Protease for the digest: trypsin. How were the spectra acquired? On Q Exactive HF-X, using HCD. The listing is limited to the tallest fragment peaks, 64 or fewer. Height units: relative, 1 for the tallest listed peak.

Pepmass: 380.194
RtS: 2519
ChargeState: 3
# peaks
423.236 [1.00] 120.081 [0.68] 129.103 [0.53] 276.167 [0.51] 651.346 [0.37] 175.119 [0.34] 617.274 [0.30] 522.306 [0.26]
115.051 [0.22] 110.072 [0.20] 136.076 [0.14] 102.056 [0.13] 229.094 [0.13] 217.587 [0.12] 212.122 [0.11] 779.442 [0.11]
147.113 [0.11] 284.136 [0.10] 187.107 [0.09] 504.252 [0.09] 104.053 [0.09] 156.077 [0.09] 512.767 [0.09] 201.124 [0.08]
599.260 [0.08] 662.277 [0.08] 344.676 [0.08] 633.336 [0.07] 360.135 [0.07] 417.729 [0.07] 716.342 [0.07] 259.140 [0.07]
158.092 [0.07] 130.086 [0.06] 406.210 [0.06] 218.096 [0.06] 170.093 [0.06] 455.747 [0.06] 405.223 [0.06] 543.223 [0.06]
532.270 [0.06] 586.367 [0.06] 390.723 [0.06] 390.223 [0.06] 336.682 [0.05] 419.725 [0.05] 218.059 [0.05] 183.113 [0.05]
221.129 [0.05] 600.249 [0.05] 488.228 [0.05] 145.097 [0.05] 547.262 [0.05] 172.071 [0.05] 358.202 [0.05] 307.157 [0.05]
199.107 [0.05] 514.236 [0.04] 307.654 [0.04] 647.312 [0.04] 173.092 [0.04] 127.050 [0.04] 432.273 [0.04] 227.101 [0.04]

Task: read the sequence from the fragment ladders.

In neutral form, the 3+ precursor at m/z 380.194 has a mass of 1137.560 Da.

y ladder from the C-terminus, baseline water + proton = 19.018:
y1 175.119: +156.101 = R
y2 276.167: +101.048 = T
y3 423.236: +147.069 = F
y4 522.306: +99.070 = V
y5 651.346: +129.040 = E
y6 779.442: +128.096 = K
MH+ - last y ion: 359.13 = an unread stretch

b series, N-terminal end first, starting from the mass of a proton (1.007):
b? 115.051: +114.044 = a gap consistent with N, or G + G
b? 229.094: +114.043 = N
b? 360.135: +131.041 = M
b? 488.228: +128.093 = K
b? 617.274: +129.046 = E
b? 716.342: +99.068 = V
The last b ion falls 404.21 short of MH+ minus water, which corresponds to an unread stretch

From these steps alone: (114.044 Da)NMKEVFTR.

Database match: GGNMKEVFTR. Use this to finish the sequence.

Gap 114.044 -> GG (114.043)
Total: 1137.560 Da calculated, 1137.560 Da from the precursor.

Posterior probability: 0.99
What each peak is:
ion	m/z
y1+	175.119
y2+	276.167
y3+	423.236
y3++	212.122
y4+	522.306
y5+	651.346
y6+	779.442
y6++	390.223
y7++	455.747
y8++	512.767
b2+	115.051
b3+	229.094
b4+	360.135
b5+	488.228
b6+	617.274
b7+	716.342
y1-NH3+	158.092
y2-NH3+	259.140
y3-H2O+	405.223
y3-NH3+	406.210
y5-H2O+	633.336
y8-NH3++	504.252
y9-H2O++	532.270
b6-H2O+	599.260
b6-NH3+	600.249
internal GN	172.071
Imm-E	102.056
Imm-M	104.053
Imm-F	120.081
y6++ iso1	390.723